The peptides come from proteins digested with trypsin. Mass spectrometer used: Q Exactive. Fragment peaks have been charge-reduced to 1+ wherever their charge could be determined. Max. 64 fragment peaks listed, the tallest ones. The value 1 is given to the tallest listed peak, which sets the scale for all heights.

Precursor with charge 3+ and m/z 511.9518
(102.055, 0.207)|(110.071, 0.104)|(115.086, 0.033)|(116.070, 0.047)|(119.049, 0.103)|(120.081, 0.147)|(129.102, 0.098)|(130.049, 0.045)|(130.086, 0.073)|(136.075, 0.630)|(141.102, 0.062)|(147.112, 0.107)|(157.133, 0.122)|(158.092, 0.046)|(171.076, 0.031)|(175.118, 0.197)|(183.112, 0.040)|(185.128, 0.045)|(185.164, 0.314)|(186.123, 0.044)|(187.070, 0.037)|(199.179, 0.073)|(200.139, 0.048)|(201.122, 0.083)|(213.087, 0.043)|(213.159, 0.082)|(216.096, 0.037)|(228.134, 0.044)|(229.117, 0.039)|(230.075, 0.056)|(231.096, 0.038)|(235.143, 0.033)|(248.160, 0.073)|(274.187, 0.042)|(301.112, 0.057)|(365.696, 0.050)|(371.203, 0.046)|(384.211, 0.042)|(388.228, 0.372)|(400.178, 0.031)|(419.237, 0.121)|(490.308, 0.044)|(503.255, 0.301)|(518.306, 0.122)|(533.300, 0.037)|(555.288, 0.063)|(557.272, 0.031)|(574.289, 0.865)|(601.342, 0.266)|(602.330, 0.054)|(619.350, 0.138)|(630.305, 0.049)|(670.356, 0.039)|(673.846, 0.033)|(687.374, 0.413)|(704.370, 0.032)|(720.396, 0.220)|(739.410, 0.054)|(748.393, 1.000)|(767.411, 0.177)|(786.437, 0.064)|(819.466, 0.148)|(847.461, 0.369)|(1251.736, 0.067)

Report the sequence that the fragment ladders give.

The precursor has m/z 511.9518 and charge 3+, which gives a neutral mass of 1532.834 Da.

The y ions, taken from the C-terminus, build up from water plus a proton (19.018):
y1 175.118: +156.100 = R
y2 274.187: +99.069 = V
y3 388.228: +114.041 = N
y4 503.255: +115.027 = D
y5 574.289: +71.034 = A
y6 687.374: +113.085 = L/I
y7 786.437: +99.063 = V
Gap from the last y ion to MH+: 747.40 = a gap of unknown composition

For the b series, read from the N-terminus and start from a proton (1.007):
b ion 419.237: +418.230 = a gap of unknown composition
b ion 518.306: +99.069 = V
b ion 619.350: +101.044 = T
b ion 748.393: +129.043 = E
b ion 847.461: +99.068 = V

Reading, N- to C-terminus: <418.230>VTEVLADNVR (unresolved stretches are given as masses). Read L as L or I.

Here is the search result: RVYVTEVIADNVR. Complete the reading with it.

RVY weighs 418.233, for the gap of 418.230.
Calculated mass 1532.831 Da; observed 1532.834 Da.

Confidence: 99%
Fragment assignments:
m/z 102.06: immonium E
m/z 136.08: immonium Y
m/z 157.13: IA-CO internal
m/z 158.09: y1-NH3
m/z 175.12: y1
m/z 183.11: VT-H2O internal
m/z 185.13: IA internal
m/z 185.16: VI-CO internal
m/z 187.07: AD internal
m/z 201.12: VT internal
m/z 213.09: TE-H2O internal
m/z 213.16: VI internal
m/z 229.12: EV internal
m/z 230.08: DN internal
m/z 231.10: TE internal
m/z 274.19: y2
m/z 301.11: ADN internal
m/z 365.70: b6-H2O^2+
m/z 371.20: y3-NH3
m/z 388.23: y3
m/z 400.18: ADNV internal
m/z 419.24: b3
m/z 490.31: a4
m/z 503.26: y4
m/z 518.31: b4
m/z 574.29: y5
m/z 601.34: b5-H2O
m/z 602.33: b5-NH3
m/z 619.35: b5
m/z 687.37: y6
m/z 720.40: a6
m/z 748.39: b6
m/z 786.44: y7
m/z 819.47: a7
m/z 847.46: b7